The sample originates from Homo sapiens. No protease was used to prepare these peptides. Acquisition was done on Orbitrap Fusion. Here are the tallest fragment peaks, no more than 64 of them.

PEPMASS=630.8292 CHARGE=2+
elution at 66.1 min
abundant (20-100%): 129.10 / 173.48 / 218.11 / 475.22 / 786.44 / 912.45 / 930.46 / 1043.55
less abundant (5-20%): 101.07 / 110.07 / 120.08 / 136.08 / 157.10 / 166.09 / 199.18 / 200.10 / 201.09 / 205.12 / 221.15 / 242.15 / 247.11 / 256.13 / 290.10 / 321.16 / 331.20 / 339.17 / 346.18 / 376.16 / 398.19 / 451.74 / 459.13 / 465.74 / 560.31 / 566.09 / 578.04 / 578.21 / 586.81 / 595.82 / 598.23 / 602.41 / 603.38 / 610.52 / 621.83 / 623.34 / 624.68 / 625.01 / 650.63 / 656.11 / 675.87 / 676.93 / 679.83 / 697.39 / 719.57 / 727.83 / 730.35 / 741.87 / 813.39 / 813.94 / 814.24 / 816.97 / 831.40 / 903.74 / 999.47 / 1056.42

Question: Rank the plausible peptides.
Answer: VM[Oxidation]VEPGTTVLQA (99%)

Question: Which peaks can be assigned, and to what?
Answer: {"b10": 1043.55, "b4": 475.22, "b9-H2O": 912.45, "b9": 930.46, "y8": 786.44, "y2": 218.11, "b8": 831.40, "y2-H2O": 200.10, "b3": 346.18, "y2-NH3": 201.09, "p-H2O²⁺": 621.83, "b7": 730.35, "int(LQ)": 242.15, "b2": 247.11, "b8-H2O": 813.39, "y3": 331.20, "int(PGT)": 256.13, "int(M[Oxidation]VE)": 376.16, "immonium Q": 101.07}

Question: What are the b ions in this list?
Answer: b2, b3, b4, b7, b8, b9 and b10.

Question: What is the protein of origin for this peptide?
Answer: NADH-ubiquinone oxidoreductase 75 kDa subunit, mitochondrial (NDUFS1, P28331), residues 41 to 52.